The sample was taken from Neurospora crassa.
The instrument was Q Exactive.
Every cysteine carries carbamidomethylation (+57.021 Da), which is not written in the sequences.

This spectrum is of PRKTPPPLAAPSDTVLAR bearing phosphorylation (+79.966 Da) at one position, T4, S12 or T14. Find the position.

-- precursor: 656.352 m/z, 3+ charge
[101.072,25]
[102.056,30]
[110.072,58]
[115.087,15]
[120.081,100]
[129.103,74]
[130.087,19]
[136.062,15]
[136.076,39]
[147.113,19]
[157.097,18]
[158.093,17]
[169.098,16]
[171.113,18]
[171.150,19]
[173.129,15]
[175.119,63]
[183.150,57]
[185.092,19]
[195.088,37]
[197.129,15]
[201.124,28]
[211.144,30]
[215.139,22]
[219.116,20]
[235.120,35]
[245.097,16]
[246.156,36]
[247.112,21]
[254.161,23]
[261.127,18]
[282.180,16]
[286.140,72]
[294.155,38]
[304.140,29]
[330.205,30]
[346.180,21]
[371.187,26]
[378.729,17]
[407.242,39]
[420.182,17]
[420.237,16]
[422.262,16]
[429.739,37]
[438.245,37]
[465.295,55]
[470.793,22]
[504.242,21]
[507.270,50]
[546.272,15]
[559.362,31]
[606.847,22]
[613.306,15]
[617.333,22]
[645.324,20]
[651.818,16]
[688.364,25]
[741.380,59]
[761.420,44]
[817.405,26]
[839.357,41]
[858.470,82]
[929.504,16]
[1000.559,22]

T4 is the site: PRKT[+79.9663]PPPLAAPSDTVLAR. y8++ at 429.739, y7+ at 761.420 and y8+ at 858.470 will fit T4 but will not fit S12. T4 accounts for y8++ at 429.739, y7+ at 761.420 and y8+ at 858.470, which T14 cannot do.

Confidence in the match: 99%
Ions assigned: {"y8+": 858.470, "y1+": 175.119, "b4-H3PO4+": 465.295, "y7+": 761.420, "y8++": 429.739, "y2+": 246.156, "y5+": 559.362, "b6-H3PO4++": 330.205, "b2+": 254.161, "y10+": 1000.559, "b9-H3PO4++": 470.793, "b7-H3PO4++": 378.729, "y1-NH3+": 158.093, "y9+": 929.504, "int PLA": 282.180}